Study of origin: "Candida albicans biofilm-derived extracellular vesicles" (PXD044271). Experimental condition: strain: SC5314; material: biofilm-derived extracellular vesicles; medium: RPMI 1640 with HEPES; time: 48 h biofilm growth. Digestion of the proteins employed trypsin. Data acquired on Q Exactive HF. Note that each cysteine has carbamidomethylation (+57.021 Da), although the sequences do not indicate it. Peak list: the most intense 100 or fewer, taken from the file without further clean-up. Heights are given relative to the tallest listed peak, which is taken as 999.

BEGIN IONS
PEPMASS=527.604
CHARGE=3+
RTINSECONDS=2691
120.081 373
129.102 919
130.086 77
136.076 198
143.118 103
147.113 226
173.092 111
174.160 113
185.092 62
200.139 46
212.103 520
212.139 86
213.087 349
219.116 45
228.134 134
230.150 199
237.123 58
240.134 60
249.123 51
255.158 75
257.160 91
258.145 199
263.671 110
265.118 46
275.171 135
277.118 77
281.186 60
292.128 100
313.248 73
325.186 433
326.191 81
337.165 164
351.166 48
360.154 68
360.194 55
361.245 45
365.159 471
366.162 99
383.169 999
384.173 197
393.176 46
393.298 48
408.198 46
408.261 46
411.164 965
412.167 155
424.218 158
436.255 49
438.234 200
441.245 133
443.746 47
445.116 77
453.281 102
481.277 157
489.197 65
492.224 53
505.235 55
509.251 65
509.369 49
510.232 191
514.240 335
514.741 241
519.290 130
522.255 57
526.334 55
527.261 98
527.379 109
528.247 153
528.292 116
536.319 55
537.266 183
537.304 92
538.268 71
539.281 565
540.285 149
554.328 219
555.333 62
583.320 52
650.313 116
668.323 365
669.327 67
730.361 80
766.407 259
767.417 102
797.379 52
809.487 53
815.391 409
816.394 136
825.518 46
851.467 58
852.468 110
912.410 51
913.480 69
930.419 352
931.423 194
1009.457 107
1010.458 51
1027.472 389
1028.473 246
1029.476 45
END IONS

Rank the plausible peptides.
TKPNLPDFETYQK
Certainty: secure

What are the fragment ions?
y1 (147.113), y2 (275.171), y3 (438.234), y4 (539.281), y5 (668.323), y6 (815.391), y6(2+) (408.198), y7 (930.419), y8 (1027.472), y8(2+) (514.240), b2 (230.150), b4 (441.245), b5 (554.328), b7 (766.407), b8 (913.480), y1-H2O (129.102), y1-NH3 (130.086), y2-H2O (257.160), y2-NH3 (258.145), y4-NH3 (522.255), y5-H2O (650.313), y6-H2O (797.379), y7-H2O (912.410), y8-H2O (1009.457), y8-H2O(2+) (505.235), b2-H2O (212.139), b4-NH3 (424.218), b5-H2O (536.319), b5-NH3 (537.304), a5 (526.334), internal PNL (325.186), internal PDF (360.154), internal TYQ (393.176), internal KPNL (453.281), internal PDFE (489.197), internal PNLPD (537.266), F immonium (120.081), Y immonium (136.076), internal PNL+i (326.191), y8(2+)+i (514.741), internal PNLPD+i (538.268), y4+i (540.285), b5+i (555.333), y5+i (669.327), b7+i (767.417), y6+i (816.394), y7+i (931.423), y8-H2O+i (1010.458), y8+i (1028.473), y8+2i (1029.476)

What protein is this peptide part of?
Acetyl-coenzyme A synthetase (ACS1, Q59XW4), residues 30 to 42.

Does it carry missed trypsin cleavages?
None.